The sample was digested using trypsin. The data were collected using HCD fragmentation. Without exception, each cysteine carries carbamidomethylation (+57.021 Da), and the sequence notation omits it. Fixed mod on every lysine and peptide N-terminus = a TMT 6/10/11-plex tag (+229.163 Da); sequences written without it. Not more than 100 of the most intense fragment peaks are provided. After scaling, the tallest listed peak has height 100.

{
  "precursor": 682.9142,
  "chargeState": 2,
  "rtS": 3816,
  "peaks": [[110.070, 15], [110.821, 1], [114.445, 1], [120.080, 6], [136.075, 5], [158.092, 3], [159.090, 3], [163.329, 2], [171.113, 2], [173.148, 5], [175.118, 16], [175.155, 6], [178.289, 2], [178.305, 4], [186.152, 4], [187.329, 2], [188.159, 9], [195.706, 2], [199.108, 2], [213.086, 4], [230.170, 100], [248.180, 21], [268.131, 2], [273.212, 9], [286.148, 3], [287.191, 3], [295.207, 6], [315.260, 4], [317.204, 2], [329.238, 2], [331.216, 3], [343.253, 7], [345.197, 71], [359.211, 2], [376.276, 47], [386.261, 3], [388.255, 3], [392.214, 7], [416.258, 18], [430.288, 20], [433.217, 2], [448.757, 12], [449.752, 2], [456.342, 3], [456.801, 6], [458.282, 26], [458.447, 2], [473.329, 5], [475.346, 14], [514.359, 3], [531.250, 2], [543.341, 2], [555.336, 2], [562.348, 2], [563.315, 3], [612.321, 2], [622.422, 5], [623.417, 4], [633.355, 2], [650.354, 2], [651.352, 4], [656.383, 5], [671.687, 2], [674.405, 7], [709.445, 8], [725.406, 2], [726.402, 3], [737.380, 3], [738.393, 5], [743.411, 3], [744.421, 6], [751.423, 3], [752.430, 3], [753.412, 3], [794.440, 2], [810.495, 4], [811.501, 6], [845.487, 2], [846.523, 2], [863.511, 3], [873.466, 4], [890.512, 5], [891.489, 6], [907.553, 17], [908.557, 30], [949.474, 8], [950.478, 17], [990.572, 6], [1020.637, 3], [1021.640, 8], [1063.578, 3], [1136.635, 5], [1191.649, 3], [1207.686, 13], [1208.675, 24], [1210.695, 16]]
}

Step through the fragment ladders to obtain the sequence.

The precursor at m/z 682.9142 with charge 2+ has a neutral mass of 1363.814 Da.

Series: y; read from: C-terminus; start: water plus a proton (19.018):
y1 376.276: +357.258 = K(+229.16)
y2 475.346: +99.070 = V
y3 622.422: +147.076 = F
y4 709.445: +87.023 = S
y5 810.495: +101.050 = T
y6 907.553: +97.058 = P
y7 1020.637: +113.084 = L/I
MH+ - last y ion: 344.18 = D with the terminal +229.16

b ladder as read from the N-terminus, with a proton (1.007) as the base:
b1 345.197: +344.190 = D with the terminal +229.16
b2 458.282: +113.085 = L/I
b3 555.336: +97.054 = P
b4 656.383: +101.047 = T
b5 743.411: +87.028 = S
Going from the last b ion to the whole peptide (MH+ minus water): 603.40 = a stretch of undetermined residues

Match: DLPTSFVK, calculated mass 1363.812 Da. Note that the steps do not separate L from I.

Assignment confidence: confident, 99%
Labelled peaks: 376.276 [y1], 475.346 [y2], 622.422 [y3], 709.445 [y4], 810.495 [y5], 907.553 [y6], 1020.637 [y7], 345.197 [b1], 458.282 [b2], 555.336 [b3], 656.383 [b4], 743.411 [b5], 890.512 [y6-NH3], 725.406 [b5-H2O], 317.204 [a1], 430.288 [a2], 674.405 [precursor-NH3++], 120.080 [Imm-F], 230.170 [cleaved tag]